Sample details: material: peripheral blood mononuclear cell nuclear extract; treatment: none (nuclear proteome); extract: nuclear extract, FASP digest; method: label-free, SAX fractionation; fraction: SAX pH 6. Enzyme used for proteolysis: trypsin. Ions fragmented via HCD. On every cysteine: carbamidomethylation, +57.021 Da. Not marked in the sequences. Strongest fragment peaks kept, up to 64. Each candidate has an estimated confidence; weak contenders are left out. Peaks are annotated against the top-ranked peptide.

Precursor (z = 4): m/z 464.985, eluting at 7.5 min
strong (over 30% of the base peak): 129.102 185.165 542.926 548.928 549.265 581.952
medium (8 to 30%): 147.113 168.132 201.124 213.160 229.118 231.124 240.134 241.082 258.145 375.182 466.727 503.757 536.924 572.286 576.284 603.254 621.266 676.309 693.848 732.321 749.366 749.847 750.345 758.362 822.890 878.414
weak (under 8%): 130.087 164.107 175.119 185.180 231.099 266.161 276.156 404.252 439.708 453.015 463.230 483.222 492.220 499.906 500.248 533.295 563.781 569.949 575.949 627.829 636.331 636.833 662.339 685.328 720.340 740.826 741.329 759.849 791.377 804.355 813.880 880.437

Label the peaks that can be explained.
147.11 is y1, 276.16 is y2, 404.25 is y3, 533.30 is y4, 662.34 is y5, 791.38 is y6, 878.41 is y7, 439.71 is y7++, 503.76 is y8++, 572.29 is y9++, 636.33 is y10++, 693.85 is y11++, 758.36 is y12++, 822.89 is y13++, 548.93 is y13+++, 581.95 is y14+++, 213.16 is b2, 129.10 is y1-H2O, 130.09 is y1-NH3, 258.15 is y2-H2O, 685.33 is y11-NH3++, 749.37 is y12-H2O++, 749.85 is y12-NH3++, 813.88 is y13-H2O++, 185.17 is a2, 201.12 is VE-CO internal, 229.12 is VE internal, 266.16 is KH internal, 549.27 is y13+++ iso1, 636.83 is y10++ iso1, 750.35 is y12-NH3++ iso1

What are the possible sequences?
  LVEEDKHKSEEEKEK	near certain

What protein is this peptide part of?
GTPase IMAP family member 7 (GIMAP7, Q8NHV1), residues 234 to 248.

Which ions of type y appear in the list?
y1, y2, y3, y4, y5, y6, y7, y8, y9, y10, y11, y12, y13 and y14.